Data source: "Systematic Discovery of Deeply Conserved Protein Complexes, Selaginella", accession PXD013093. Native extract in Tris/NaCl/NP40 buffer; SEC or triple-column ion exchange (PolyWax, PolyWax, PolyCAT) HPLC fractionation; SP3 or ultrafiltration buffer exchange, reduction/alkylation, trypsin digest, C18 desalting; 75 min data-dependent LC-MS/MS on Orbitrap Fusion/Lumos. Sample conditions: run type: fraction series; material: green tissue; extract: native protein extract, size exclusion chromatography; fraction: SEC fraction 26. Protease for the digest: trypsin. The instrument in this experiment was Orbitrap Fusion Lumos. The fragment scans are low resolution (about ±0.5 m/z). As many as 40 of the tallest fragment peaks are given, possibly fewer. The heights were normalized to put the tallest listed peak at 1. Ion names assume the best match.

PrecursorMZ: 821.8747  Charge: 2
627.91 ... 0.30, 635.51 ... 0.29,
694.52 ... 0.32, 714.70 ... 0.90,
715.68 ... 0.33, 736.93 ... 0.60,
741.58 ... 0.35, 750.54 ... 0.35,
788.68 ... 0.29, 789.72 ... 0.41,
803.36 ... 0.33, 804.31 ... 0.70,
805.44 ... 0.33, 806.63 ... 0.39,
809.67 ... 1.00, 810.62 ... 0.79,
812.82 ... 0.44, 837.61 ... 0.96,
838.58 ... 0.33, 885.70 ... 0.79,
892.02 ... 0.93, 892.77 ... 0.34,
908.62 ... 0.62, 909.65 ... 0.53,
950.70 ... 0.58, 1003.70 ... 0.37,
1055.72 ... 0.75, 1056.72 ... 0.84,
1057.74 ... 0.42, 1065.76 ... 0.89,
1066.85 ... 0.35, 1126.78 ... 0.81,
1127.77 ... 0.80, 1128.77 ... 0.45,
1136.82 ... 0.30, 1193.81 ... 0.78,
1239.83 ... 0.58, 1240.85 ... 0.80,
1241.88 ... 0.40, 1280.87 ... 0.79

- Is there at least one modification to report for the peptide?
  The answer is no.

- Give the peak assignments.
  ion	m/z
y5	635.51
y6	750.54
y7	837.61
y8	950.70
y9	1065.76
y10	1136.82
y11	1193.81
y12	1280.87
y13++	714.70
b8	806.63
b8-H2O	788.68
y7 M+1	838.58
y9 M+1	1066.85

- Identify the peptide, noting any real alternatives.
  TNFSGADLSDTLMDR
Posterior probability: 0.99

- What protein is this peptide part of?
  Pentapeptide repeat-containing protein (SELMODRAFT_96317, D8RM75), residues 97 to 111; number of other genes with the same peptide: 1.

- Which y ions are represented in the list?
  y5, y6, y7, y8, y9, y10, y11, y12 and y13.

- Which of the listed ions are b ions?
  b8.

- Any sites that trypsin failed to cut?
  No, none.